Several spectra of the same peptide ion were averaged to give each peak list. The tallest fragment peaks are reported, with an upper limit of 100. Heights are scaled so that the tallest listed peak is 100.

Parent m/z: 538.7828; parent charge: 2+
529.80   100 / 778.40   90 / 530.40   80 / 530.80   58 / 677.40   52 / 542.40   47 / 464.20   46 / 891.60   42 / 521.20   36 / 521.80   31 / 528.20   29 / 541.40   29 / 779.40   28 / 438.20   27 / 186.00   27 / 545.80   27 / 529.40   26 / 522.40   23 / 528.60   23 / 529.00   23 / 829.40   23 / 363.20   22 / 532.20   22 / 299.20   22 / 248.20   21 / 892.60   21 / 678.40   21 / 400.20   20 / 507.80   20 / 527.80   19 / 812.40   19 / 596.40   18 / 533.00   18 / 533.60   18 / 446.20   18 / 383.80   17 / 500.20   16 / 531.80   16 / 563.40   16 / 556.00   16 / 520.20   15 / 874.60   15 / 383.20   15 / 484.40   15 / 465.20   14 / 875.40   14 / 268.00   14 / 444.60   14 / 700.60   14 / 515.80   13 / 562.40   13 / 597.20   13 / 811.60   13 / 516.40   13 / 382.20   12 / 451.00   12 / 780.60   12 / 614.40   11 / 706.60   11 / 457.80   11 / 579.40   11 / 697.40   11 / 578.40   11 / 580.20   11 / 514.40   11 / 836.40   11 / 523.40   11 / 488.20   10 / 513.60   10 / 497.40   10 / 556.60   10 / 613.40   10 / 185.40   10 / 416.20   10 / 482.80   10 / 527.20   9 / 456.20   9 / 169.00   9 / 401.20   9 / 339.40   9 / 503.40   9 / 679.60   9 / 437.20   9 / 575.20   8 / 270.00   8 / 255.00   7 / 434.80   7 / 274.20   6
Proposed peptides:
- ANLTNVTDTK [99%]
Modified residues: none
Explained intensity: 37%
Bond coverage: 7 of 9
Order not shown by the fragments: A1-N2, T9-K10
Peak assignments:
169.00: b2-NH3
186.00: b2
248.20: y2
299.20: b3
363.20: y3
382.20: b4-H2O
383.20: b4-NH3
400.20: b4
446.20: y4-H2O or y8²⁺
464.20: y4
465.20: y4 isotope
529.80: precursor-H2O²⁺
563.40: y5
613.40: b6
677.40: y6
678.40: y6 isotope
697.40: b7-NH3
778.40: y7
779.40: y7 isotope
812.40: b8-NH3
829.40: b8
891.60: y8
892.60: y8 isotope

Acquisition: The biological material was derived from Danio rerio. Fragmentation used: CID. The fragment scans are low resolution (about ±0.5 m/z).